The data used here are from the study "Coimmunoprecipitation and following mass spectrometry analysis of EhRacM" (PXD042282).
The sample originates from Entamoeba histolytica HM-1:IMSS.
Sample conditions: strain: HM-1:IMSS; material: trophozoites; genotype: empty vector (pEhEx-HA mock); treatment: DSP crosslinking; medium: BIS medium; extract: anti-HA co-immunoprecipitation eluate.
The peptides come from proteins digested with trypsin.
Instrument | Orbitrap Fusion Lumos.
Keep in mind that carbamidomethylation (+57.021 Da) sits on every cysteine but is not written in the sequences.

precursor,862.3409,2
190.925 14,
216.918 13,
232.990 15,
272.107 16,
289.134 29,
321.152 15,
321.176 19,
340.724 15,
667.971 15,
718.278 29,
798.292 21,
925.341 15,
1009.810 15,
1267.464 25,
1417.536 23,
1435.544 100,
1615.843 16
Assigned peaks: 321.18 is y3 +SSK | 1267.46 is y11 | 1435.54 is y13 +PA | 718.28 is y13²⁺ | 798.29 is y14²⁺ +C | 289.13 is b2 +KC | 1417.54 is y13-H2O | 272.11 is b2-NH3
Peptide call: KCPASCSSCSYDSSK
ID confidence: 0.90
Modified residues: only the fixed ones
Calculated monoisotopic mass: 1722.6648 Da
Error: +1.4 ppm
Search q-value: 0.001
Measured neutral mass: 1722.667 Da
Order not fixed by the main ion series: P3-A4, S5-D12, S13-K15